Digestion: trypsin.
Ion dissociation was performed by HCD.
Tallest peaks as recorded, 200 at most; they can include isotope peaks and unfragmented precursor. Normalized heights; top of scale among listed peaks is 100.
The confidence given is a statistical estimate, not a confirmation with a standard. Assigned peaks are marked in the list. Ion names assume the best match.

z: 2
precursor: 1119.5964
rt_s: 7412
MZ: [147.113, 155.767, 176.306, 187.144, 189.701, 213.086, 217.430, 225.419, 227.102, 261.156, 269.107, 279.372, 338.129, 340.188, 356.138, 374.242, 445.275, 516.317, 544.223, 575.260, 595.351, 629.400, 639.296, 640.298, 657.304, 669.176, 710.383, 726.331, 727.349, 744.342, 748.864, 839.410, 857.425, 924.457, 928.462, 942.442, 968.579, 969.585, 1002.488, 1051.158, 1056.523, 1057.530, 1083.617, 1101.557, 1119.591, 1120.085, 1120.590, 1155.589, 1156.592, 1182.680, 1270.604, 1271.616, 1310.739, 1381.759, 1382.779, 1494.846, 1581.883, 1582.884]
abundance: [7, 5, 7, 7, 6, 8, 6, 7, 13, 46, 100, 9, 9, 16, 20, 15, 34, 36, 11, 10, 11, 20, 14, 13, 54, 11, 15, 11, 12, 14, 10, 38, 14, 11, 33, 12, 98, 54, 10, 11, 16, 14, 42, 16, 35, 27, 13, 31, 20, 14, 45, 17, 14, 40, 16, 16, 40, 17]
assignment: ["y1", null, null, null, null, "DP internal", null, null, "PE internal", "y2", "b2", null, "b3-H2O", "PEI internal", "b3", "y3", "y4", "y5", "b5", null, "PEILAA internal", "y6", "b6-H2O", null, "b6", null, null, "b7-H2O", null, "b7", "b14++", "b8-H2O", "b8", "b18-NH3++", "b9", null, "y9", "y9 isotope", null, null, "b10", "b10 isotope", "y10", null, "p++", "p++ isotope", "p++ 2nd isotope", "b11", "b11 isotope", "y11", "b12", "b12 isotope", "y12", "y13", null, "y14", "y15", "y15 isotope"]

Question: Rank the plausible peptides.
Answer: MHSTSLSLAQVDPEILAAINK
How sure: 0.99
Not ruled out: none

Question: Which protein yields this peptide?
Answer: Serine hydroxymethyltransferase (glyA, Q6MLK1, Bdellovibrio bacteriovorus), residues 1 to 21.

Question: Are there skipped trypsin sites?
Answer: None were missed.